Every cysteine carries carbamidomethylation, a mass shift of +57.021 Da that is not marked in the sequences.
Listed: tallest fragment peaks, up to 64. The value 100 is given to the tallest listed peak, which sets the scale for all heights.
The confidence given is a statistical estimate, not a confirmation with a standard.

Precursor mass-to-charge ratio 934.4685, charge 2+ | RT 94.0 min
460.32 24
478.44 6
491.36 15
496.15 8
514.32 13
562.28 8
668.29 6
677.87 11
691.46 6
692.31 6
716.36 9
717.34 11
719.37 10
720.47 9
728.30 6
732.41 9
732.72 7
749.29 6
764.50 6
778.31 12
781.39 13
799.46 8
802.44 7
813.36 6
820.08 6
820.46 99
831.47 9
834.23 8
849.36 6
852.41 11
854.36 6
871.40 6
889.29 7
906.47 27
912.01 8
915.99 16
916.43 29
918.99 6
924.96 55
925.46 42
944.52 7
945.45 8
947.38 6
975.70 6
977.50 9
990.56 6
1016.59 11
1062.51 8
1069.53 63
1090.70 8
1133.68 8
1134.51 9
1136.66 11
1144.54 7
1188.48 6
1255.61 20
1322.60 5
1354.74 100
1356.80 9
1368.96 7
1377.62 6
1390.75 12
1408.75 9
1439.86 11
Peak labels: [(491.36, "y5"), (562.28, "y6 +A"), (691.46, "y7 +E"), (778.31, "y8 +S"), (849.36, "y9 +A"), (906.47, "y10 +G"), (1069.53, "y11 +Y"), (1255.61, "y13 +SV"), (799.46, "b8"), (1090.70, "b11 +YGA"), (1377.62, "b14 +SEA"), (831.47, "y9-H2O"), (781.39, "b8-H2O"), (944.52, "b9-H2O"), (925.46, "precursor-H2O 2+")]
Matches:
1. TLADVISVYGASEAGGTTR, probability 95%
Mods: none | Molecular formula: C79H130N22O30 | Monoisotopic mass: 1866.9323 Da | Matched intensity: 27% | Bond coverage: 8 of 18 | Species: Prymnesium parvum

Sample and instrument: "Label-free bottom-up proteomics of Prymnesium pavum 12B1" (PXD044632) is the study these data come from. Sample species: Prymnesium parvum. The sample: strain: 12B1; material: lyophilized cell pellet; extract: tryptic peptides (urea/SDS lysate). Proteins were digested with trypsin. The instrument was Orbitrap Fusion, and the fragmentation method was CID. Low-resolution MS/MS; allow 0.5 m/z on fragment masses.